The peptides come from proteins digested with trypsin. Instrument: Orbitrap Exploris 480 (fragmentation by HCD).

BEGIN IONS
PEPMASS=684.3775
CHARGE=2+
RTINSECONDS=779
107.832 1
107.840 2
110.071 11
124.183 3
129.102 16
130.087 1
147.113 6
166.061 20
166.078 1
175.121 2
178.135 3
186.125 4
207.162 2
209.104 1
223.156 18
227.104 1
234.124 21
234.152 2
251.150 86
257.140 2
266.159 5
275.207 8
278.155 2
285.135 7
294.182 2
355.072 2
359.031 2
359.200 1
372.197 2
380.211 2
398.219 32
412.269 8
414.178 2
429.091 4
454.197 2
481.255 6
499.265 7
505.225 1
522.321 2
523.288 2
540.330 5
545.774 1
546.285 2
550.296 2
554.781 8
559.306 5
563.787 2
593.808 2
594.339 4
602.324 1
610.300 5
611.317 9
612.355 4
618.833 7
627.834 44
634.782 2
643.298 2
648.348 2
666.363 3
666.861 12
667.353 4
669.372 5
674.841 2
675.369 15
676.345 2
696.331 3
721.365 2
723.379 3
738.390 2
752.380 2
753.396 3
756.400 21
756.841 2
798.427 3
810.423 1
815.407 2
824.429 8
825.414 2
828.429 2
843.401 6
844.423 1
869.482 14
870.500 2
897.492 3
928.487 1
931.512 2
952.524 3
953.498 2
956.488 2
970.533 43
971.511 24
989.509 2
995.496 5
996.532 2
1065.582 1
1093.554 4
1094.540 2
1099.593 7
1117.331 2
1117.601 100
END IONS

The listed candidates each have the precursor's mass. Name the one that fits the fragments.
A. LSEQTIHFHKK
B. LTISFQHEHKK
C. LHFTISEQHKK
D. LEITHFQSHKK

The answer is C, LHFTISEQHKK. The b and y ion matches total 7 for A, 8 for B, 19 for C and 7 for D.

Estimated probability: 0.99
Identified fragments: 1117.601 y9, 251.150 b2, 627.834 y10++, 970.533 y8, 398.219 b3, 756.400 y6, 223.156 a2, 129.102 y1-H2O, 675.369 precursor-H2O++, 869.482 y7, 110.071 immonium H, 611.317 b10++, 412.269 y3, 275.207 y2, 1099.593 y9-H2O, 618.833 y10-H2O++, 499.265 b4, 285.135 HF internal, 481.255 b4-H2O, 147.113 y1, 559.306 y9++, 266.159 HK internal, 540.330 y4, 669.372 y5, 1093.554 b9, 612.355 b5, 594.339 b5-H2O, 952.524 y8-H2O, 953.498 y8-NH3, 956.488 b8, 257.140 HF-CO internal, 828.429 b7, 380.211 b3-H2O, 550.296 y9-H2O++, 738.390 y6-H2O, 810.423 b7-H2O, 130.087 y1-NH3, 928.487 a8, 602.324 b10-H2O++